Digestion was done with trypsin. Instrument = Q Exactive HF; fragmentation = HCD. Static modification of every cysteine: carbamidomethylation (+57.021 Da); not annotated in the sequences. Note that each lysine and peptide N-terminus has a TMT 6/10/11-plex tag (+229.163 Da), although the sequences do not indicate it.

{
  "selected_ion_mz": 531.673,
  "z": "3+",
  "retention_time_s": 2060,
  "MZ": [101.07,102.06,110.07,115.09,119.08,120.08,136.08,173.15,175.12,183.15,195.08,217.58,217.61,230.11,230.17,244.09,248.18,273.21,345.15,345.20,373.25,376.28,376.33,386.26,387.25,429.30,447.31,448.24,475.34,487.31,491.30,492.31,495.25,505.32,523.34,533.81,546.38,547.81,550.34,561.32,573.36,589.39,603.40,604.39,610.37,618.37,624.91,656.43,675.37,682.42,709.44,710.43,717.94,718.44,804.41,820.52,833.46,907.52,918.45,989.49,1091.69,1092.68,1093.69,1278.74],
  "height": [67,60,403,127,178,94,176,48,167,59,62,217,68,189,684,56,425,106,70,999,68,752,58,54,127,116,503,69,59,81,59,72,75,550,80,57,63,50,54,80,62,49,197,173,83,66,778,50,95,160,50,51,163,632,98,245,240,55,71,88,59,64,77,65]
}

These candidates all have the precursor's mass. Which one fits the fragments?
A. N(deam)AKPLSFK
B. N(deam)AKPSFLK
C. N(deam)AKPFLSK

A fits best. Count of matched b and y ions: 9 for A, 6 for B and 6 for C.

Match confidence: 99%
Assignments: y(1) 376.28; y(2) 523.34; y(3) 610.37; y(5) 820.52; y(6)(2+) 589.39; y(7)(2+) 624.91; b(1) 345.20; b(3)(2+) 387.25; b(5)(2+) 492.31; imm F 120.08; cleaved tag 230.17